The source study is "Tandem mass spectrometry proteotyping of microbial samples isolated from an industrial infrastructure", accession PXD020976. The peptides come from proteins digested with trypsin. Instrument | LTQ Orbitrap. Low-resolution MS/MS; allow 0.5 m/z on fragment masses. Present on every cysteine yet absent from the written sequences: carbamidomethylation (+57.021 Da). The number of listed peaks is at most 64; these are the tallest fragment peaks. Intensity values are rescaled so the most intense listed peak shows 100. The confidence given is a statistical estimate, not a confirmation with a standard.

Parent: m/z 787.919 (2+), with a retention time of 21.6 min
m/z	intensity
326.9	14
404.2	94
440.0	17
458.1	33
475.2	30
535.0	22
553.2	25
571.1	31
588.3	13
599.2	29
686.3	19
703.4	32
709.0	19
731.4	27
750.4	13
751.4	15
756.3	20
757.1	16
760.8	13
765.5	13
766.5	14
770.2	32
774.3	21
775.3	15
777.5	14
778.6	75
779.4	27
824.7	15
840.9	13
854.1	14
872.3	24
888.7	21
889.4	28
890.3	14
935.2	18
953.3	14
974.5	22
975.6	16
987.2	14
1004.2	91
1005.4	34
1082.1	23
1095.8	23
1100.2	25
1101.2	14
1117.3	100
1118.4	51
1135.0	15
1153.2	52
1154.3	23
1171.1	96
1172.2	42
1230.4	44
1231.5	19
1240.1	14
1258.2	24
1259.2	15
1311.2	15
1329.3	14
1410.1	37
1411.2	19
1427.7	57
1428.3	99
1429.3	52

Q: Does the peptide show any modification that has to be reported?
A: No reportable modification.

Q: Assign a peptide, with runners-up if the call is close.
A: SASVILDDADLASAVK, probability 0.98

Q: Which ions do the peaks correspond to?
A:
* 404.2 = y4
* 475.2 = y5
* 588.3 = y6
* 703.4 = y7
* 774.3 = y8
* 889.4 = y9
* 1004.2 = y10
* 1117.3 = y11
* 1230.4 = y12
* 458.1 = b5
* 571.1 = b6
* 686.3 = b7
* 872.3 = b9
* 987.2 = b10
* 1100.2 = b11
* 1171.1 = b12
* 1258.2 = b13
* 1428.3 = b15
* 326.9 = b4-H2O
* 440.0 = b5-H2O
* 553.2 = b6-H2O
* 854.1 = b9-H2O
* 1329.3 = b14 or y13
* 778.6 = precursor-H2O^2
* 890.3 = y9 isotope
* 1005.4 = y10 isotope
* 1101.2 = b11 isotope
* 1118.4 = y11 isotope
* 1172.2 = b12 isotope
* 1231.5 = y12 isotope
* 1259.2 = b13 isotope
* 1429.3 = b15 isotope